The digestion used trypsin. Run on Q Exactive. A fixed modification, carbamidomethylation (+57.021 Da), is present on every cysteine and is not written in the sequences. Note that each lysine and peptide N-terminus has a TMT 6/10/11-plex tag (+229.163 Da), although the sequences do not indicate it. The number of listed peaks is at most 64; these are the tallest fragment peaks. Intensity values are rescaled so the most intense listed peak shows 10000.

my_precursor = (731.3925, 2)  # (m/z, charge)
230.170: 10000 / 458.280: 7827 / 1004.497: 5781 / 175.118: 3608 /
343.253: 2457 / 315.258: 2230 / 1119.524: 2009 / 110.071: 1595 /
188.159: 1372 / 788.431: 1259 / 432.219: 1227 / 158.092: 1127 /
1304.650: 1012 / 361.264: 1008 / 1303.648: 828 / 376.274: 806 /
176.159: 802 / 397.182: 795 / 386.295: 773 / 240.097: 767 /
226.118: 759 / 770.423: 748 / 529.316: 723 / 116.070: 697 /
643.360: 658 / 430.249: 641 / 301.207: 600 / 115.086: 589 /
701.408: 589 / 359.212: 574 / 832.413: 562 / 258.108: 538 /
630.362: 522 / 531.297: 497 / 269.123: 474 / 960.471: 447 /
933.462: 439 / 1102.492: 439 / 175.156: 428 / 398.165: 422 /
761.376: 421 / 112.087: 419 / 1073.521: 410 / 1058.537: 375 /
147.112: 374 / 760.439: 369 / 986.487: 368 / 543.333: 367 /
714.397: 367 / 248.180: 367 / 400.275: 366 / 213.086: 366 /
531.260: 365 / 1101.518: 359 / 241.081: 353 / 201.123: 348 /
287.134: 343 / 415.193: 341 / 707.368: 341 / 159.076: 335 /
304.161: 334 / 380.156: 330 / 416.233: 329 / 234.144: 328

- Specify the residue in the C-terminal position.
  R (arginine).

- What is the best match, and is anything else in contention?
  LN[Deamidated]ATASLEQER [99%]

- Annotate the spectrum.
  112.087	immonium R-NH3
158.092	y1-NH3
159.076	internal AS
175.118	y1
201.123	internal SL
230.170	whole tag
240.097	internal EQ-H2O
258.108	internal EQ
287.134	y2-NH3
304.161	y2
315.258	a1
343.253	b1
415.193	y3-NH3
432.219	y3
458.280	b2
529.316	b3
630.362	b4
701.408	b5
760.439	a6
761.376	y6
770.423	b6-H2O
788.431	b6
832.413	y7
933.462	y8
986.487	y9-H2O
1004.497	y9
1101.518	y10-H2O
1102.492	y10-NH3
1119.524	y10

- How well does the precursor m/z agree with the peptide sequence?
  Calculated m/z: 731.3910; error: +2.1 ppm.

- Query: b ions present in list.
  b1, b2, b3, b4, b5 and b6.

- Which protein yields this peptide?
  Wolframin (WFS1, O76024), residues 27 to 37.

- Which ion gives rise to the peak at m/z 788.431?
  m/z 788.431 is due to b6, that is, the first 6 residues (LNATAS), charge 1+.